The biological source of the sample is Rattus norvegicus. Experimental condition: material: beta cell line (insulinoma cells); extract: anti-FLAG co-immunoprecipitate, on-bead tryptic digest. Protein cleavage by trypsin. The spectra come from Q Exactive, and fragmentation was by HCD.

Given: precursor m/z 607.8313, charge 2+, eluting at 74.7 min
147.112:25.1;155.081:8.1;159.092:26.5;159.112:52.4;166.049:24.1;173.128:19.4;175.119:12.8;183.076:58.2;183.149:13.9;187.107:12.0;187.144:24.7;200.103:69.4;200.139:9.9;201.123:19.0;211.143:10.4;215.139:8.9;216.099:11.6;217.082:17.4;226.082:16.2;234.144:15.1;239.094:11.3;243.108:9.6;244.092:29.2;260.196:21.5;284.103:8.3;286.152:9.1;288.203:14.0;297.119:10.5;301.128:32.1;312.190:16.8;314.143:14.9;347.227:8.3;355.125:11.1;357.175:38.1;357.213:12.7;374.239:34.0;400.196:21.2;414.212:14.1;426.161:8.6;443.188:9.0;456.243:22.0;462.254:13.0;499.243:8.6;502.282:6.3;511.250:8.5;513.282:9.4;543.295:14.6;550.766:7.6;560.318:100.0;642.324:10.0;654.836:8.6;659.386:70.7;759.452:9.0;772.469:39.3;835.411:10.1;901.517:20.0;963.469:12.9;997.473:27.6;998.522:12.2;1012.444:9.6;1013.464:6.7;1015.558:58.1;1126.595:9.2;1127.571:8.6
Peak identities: y1+ +K (147.11), y2+ +I (260.20), y3+ +N (374.24), y4+ +W (560.32), y5+ +V (659.39), y6+ +L (772.47), y7+ +E (901.52), y8+ +N (1015.56), b2+ +AQ (200.10), b3+ +N (314.14), b4+ +E (443.19), y3-NH3+ (357.21), y4-NH3+ (543.30), y8-NH3+ (998.52), y9-NH3+ (1126.60), b2-NH3+ (183.08), b3-NH3+ (297.12), b4-NH3+ (426.16), a3+ (286.15), int. NE-CO (216.10), int. NE-H2O (226.08), int. QN (243.11), int. NE (244.09), int. WN (301.13), int. NEL (357.18), int. VWN (400.20), int. WNI (414.21), int. NELV (456.24), int. LVWN (513.28), Imm-W (159.09)
Ranked matches: {"AQNELVWNIK": "firm"}
PTMs: none; Chemical formula: C55H87N15O16; Calculated mass: 1213.6455 Da; Precursor mass error: +2.1 ppm; Explained intensity: 64%; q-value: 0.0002; Protein's organism: Rattus norvegicus; Residues the ladder does not order: A1-Q2